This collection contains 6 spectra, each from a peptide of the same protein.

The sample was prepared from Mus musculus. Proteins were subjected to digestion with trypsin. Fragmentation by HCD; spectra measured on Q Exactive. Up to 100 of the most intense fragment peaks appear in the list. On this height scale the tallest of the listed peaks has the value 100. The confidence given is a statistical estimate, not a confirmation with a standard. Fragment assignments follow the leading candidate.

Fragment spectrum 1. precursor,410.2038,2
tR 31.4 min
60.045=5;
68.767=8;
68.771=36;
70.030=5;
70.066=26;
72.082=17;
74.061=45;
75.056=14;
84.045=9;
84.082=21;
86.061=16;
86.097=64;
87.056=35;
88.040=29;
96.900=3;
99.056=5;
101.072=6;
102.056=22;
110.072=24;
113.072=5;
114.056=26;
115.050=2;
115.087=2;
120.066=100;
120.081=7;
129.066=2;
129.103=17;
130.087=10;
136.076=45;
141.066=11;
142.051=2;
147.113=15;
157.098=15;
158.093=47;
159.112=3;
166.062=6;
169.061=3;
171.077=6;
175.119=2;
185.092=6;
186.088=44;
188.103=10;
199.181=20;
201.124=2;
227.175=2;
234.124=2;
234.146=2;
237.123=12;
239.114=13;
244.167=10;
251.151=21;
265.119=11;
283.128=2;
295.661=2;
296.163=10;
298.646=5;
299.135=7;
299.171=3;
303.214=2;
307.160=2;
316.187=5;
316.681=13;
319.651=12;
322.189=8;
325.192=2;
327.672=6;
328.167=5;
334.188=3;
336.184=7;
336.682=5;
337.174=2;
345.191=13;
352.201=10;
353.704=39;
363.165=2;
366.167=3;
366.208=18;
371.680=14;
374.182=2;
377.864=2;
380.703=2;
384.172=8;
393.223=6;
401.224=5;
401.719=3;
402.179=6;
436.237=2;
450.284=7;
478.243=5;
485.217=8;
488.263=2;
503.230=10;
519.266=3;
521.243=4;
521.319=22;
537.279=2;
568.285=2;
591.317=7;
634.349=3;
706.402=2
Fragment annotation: Imm-T = 74.061, Imm-L/I = 86.097, a1 = 87.056, y1-H2O = 102.056, Imm-H = 110.072, y1 = 120.066, Imm-Y = 136.076, a2 = 158.093, b2-NH3 = 169.061, b2 = 186.088, y2-H2O = 265.119, y2 = 283.128, b3 = 299.171, int. AIH = 322.189, int. IHT-H2O = 334.188, int. IHT = 352.201, y3-H2O = 366.167, y3 = 384.172, int. HTY = 402.179, b4 = 436.237, y4-H2O = 503.230, b5-H2O = 519.266, y4 = 521.243, b5 = 537.279
Matches:
#1 NAIHTYT (prob. 0.90)

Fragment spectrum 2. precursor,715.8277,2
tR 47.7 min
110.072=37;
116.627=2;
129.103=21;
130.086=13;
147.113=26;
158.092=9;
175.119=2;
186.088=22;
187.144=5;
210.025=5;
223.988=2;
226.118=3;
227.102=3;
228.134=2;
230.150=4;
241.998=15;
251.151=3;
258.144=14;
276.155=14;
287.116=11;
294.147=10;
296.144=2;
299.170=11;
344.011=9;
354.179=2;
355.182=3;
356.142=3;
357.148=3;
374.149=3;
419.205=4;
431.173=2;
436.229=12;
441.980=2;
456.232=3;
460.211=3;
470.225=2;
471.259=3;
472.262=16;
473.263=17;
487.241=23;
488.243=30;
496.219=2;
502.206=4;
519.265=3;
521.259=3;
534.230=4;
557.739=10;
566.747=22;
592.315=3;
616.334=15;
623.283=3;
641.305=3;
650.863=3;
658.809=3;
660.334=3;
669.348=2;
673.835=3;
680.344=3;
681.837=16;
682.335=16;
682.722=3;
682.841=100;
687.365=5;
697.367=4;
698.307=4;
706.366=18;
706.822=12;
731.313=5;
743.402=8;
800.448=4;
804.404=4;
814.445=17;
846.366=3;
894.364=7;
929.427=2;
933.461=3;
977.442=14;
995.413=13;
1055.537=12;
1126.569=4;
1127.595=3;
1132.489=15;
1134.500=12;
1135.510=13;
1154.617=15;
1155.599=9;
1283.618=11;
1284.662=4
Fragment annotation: Imm-H = 110.072, a2 = 158.092, b2 = 186.088, y2 = 287.116, b3 = 299.170, y3-H2O = 356.142, y3 = 374.149, b4-NH3 = 419.205, y4 = 431.173, b4 = 436.229, y5 = 502.206, b5-H2O = 519.265, y10-H2O++ = 557.739, y10++ = 566.747, y11++ = 623.283, b12++ = 641.305, y12++ = 658.809, b6-H2O = 682.335, precursor-H2O++ = 706.822, y7 = 731.313, y8 = 894.364, y9 = 995.413, y10 = 1132.489
Matches:
#1 NAIHTYTQAGSHM (prob. 0.99)

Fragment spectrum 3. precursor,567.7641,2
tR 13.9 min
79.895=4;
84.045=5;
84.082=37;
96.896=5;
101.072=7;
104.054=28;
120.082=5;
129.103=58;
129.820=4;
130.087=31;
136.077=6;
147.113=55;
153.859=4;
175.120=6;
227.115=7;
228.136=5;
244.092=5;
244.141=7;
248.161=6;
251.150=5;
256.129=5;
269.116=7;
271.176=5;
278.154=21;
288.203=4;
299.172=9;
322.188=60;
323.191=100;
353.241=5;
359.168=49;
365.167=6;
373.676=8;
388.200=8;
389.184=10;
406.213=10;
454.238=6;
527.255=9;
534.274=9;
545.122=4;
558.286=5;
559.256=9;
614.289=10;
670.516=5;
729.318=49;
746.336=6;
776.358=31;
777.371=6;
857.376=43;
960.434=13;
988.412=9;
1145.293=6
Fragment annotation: Imm-Q-NH3 = 84.045, Imm-K-NH3 = 84.082, Imm-Q = 101.072, Imm-M = 104.054, y1-H2O = 129.103, y1-NH3 = 130.087, y1 = 147.113, b2-NH3 = 227.115, int. DQ = 244.092, b2 = 244.141, int. PAS = 256.129, y2 = 278.154, b3 = 359.168, b7++ = 365.167, y3-H2O = 388.200, y3-NH3 = 389.184, y3 = 406.213, b5 = 527.255, precursor-NH3++ = 559.256, b6 = 614.289, b7 = 729.318, y7 = 776.358, b8 = 857.376, b9 = 988.412
Matches:
#1 SRDPASDQMK (prob. 0.99)

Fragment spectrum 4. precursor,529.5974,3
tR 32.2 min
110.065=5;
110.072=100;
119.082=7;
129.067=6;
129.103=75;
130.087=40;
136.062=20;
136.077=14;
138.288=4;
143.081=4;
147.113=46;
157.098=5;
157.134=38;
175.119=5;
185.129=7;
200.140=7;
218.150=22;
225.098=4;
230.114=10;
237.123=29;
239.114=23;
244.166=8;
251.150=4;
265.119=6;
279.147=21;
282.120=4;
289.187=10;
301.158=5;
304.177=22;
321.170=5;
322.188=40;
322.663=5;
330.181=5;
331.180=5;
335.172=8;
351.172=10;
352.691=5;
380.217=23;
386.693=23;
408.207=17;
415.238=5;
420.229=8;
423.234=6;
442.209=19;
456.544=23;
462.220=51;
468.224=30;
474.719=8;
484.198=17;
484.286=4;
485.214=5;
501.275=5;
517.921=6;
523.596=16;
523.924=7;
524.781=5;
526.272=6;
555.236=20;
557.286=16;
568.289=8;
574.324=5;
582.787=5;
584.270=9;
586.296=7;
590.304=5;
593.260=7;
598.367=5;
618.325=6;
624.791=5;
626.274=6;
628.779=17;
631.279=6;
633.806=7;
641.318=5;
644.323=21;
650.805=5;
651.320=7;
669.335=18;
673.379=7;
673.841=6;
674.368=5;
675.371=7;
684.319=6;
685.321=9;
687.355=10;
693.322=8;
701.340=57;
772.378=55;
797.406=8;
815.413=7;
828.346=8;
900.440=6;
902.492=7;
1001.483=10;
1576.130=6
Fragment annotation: Imm-H = 110.072, int. AG = 129.067, y1-H2O = 129.103, y1-NH3 = 130.087, Imm-Y = 136.077, int. AA = 143.081, y1 = 147.113, a2 = 157.134, b2 = 185.129, y2-H2O = 200.140, y2 = 218.150, int. SH = 225.098, int. TQ = 230.114, int. TY-CO = 237.123, int. HT = 239.114, int. IH = 251.150, int. TY = 265.119, y5++ = 279.147, int. GSH = 282.120, y3 = 289.187, b3-H2O = 304.177, b3 = 322.188, y6++ = 322.663, b6-H2O++ = 335.172, y7++ = 351.172, y8++ = 386.693, b7++ = 408.207, y4 = 420.229, b4 = 423.234, y9-NH3++ = 442.209, y13+++ = 468.224, precursor-H2O+++ = 523.596, precursor-NH3+++ = 523.924, y5 = 557.286, b5-H2O = 568.289, b5 = 586.296, y12-NH3++ = 624.791, y6 = 644.323, b6-H2O = 669.335, y7-NH3 = 684.319, b13++ = 685.321, y13-NH3++ = 693.322, y7 = 701.340, y8 = 772.378, b7 = 815.413, y9 = 900.440, y10 = 1001.483
Matches:
#1 AIHTYTQAGSHMAAK (prob. 0.99)

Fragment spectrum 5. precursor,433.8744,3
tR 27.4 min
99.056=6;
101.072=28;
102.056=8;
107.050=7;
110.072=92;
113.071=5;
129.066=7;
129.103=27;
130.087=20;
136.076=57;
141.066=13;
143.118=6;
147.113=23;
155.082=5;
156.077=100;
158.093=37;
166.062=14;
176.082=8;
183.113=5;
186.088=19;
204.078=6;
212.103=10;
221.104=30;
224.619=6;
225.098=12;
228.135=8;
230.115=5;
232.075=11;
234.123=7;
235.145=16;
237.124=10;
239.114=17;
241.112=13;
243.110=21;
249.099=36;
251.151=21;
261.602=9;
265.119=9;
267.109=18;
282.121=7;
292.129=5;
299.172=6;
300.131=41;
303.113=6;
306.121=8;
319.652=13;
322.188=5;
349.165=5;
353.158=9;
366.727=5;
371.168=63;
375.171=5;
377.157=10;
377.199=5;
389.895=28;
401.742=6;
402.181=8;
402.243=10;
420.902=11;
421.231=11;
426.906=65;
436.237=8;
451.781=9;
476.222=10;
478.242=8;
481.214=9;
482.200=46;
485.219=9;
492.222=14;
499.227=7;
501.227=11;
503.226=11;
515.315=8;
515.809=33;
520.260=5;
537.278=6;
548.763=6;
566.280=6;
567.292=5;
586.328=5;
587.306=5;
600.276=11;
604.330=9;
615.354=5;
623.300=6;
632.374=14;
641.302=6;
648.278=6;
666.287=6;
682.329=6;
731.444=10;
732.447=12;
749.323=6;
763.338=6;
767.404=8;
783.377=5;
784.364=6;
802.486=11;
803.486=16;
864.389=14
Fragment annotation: Imm-Q = 101.072, Imm-H = 110.072, int. AG = 129.066, Imm-Y = 136.076, y1 = 156.077, a2 = 158.093, b2 = 186.088, int. TQ-H2O = 212.103, int. HT-H2O = 221.104, y2-H2O = 225.098, int. TQ = 230.115, int. TY-CO = 237.124, int. HT = 239.114, y5-H2O++ = 241.112, y2 = 243.110, int. IH = 251.151, int. TY = 265.119, y3-H2O = 282.121, y6-NH3++ = 292.129, b3 = 299.172, y3 = 300.131, int. AIH = 322.188, y4-H2O = 353.158, y4 = 371.168, int. HTY = 402.181, y5-H2O = 481.214, y5-NH3 = 482.200, y9-H2O++ = 492.222, y5 = 499.227, y9++ = 501.227, int. HTYT = 503.226, b5 = 537.278, y10-H2O++ = 548.763, y6 = 600.276, b6-H2O = 682.329, y7 = 763.338, b7-H2O = 783.377, b7-NH3 = 784.364, y8 = 864.389
Matches:
#1 NAIHTYTQAGSH (prob. 0.99)

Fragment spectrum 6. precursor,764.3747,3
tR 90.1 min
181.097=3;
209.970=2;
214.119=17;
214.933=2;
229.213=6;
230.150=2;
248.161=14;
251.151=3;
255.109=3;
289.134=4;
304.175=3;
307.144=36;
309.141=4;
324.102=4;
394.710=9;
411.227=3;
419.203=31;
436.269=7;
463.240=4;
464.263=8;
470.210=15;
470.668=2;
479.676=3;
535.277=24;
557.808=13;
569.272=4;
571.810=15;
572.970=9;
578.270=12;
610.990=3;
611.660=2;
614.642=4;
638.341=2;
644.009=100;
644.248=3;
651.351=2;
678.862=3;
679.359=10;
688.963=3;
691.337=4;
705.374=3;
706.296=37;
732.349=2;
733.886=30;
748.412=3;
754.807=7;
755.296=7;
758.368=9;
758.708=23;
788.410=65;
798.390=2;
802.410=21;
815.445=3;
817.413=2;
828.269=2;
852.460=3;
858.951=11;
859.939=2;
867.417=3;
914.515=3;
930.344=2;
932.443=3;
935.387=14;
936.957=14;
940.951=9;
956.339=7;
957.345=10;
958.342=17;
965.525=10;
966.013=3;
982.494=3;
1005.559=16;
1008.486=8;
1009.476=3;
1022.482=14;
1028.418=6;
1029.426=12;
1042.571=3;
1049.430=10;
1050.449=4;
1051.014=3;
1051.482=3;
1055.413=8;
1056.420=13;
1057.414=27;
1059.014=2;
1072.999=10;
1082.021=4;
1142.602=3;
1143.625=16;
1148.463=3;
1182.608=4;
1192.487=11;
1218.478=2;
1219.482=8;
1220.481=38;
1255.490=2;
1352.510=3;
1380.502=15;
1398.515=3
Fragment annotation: y2-H2O = 230.150, y2 = 248.161, b2 = 304.175, y3 = 411.227, b3 = 419.203, y11++ = 678.862, precursor-H2O+++ = 758.368, precursor-NH3+++ = 758.708, y6 = 815.445, b15++ = 867.417, y7 = 914.515, b16-NH3++ = 932.443, b8 = 935.387, y16++ = 936.957, b16++ = 940.951, b17++ = 1022.482, y8 = 1042.571, b9 = 1049.430, y18-H2O++ = 1059.014, b18++ = 1072.999, y9 = 1143.625
Matches:
#1 RFN[+0.9840]SANEDNVTQVRTFYTK (prob. 0.98)

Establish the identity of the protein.
Catalase (Cat, P24270).

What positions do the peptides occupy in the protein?
SRDPASDQMK (4-13), RFNSANEDNVTQVRTFYTK (431-449), NAIHTYT (507-513), NAIHTYTQAGSH (507-518), NAIHTYTQAGSHM (507-519), AIHTYTQAGSHMAAK (508-522).

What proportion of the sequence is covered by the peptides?
9% (45 of 527 residues).